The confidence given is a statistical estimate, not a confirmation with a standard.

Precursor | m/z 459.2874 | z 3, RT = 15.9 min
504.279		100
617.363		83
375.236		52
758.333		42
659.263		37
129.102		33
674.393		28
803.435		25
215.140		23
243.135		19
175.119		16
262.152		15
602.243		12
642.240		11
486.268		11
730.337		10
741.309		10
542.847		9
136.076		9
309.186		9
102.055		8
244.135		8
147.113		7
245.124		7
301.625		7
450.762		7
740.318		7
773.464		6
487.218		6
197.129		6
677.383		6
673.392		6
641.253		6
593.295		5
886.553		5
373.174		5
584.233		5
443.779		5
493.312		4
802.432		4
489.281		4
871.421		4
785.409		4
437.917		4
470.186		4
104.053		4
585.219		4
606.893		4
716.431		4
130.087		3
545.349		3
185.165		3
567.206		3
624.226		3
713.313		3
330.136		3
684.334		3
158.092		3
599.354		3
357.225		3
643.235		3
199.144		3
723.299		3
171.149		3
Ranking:
  YKVVLVGKNSIR, 0.98
Modified residues: none; Bond coverage: 10 of 11; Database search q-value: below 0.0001; From protein: Small ribosomal subunit protein uS12 (rps12, Q6LXI4); Protein's organism: Methanococcus maripaludis; Neutral mass: 1374.840 Da
Peak identities: 136.076 is immonium Y, 158.092 is y1-17, 175.119 is y1, 309.186 is y5^2, 357.225 is y3-18, 375.236 is y3, 443.779 is y8^2, 489.281 is y4, 493.312 is y9^2, 542.847 is y10^2, 599.354 is y5-18, 606.893 is y11^2, 674.393 is y6, 773.464 is y7, 886.553 is y8
Probably mixed in: KDENDGVIEISR/3 at m/z 458.90, with 262.152 is y2, 373.174 is b3, 487.218 is b4, 504.279 is y4, 602.243 is b5, 617.363 is y5, 659.263 is b6, 716.431 is y6, 758.333 is b7, 871.421 is b8

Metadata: Species listed for the study: Nitratidesulfovibrio vulgaris str. Hildenborough and Methanococcus maripaludis S2. Conditions of this sample: treatment: monoculture; material: whole cells; medium: CCMA medium, anaerobic, 37 °C; time: stationary phase. Proteins were digested with trypsin. How were the spectra acquired? On Orbitrap Exploris 480, using HCD.